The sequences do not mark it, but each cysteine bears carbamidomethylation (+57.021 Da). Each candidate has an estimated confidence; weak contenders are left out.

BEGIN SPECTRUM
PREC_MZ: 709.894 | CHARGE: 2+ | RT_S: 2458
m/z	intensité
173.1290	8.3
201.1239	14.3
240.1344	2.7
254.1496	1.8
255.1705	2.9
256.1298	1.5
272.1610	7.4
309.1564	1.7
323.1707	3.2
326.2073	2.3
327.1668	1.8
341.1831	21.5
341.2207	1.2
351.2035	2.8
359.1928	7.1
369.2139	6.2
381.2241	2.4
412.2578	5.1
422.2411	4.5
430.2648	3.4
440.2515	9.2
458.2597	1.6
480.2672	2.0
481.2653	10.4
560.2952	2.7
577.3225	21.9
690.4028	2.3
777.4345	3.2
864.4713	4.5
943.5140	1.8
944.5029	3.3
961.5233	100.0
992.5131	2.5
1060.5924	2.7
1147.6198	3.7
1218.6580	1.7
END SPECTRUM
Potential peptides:
  SLASVPSSLPPHAR 99%
Molecular formula: C62H103N19O19; Theoretical neutral mass: 1417.7678 Da; Share of listed intensity explained: 85%; Backbone bonds with an ion: 9 of 13; From protein: Transforming growth factor beta activator LRRC33 (NRROS, Q86YC3); Residues: 47-60; Organism: Homo sapiens; Precursor neutral mass: 1417.773 Da; Residues the ladder does not order: S1-L2, P11-R14
Labelled peaks:
a2	173.1290
b2	201.1239
b3-H2O	254.1496
b3	272.1610
b4-H2O	341.1831
b4	359.1928
a5	430.2648
b5-H2O	440.2515
b5	458.2597
y4	480.2672
y9 2+	481.2653
y5-NH3	560.2952
y5	577.3225
y6	690.4028
y7	777.4345
y8	864.4713
y9-H2O	943.5140
y9-NH3	944.5029
y9	961.5233
y10	1060.5924
y11	1147.6198
y12	1218.6580

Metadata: Species: Homo sapiens. The method of fragmentation was HCD.